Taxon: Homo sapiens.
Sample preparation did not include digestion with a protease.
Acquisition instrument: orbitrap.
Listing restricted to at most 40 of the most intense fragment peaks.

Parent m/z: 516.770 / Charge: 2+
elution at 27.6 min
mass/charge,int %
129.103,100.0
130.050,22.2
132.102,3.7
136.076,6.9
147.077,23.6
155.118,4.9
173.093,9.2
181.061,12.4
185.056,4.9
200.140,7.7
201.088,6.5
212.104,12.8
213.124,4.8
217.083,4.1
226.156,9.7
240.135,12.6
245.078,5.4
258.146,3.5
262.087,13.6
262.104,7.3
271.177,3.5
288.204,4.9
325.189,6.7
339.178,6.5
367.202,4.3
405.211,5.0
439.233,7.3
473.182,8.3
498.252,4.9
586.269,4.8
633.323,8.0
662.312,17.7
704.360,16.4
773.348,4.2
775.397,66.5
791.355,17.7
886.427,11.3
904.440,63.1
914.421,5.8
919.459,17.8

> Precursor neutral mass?
1031.525 Da, obtained as 2 × (m/z − 1.00728).

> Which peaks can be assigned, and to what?
775.40 y7
904.44 y8
704.36 y6
240.14 b2-H2O
886.43 y8-H2O
633.32 y5
288.20 y2
132.10 y1
258.15 b2
271.18 y2-NH3

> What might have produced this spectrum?
KEAADTERL
Confidence: 99%

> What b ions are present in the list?
b2.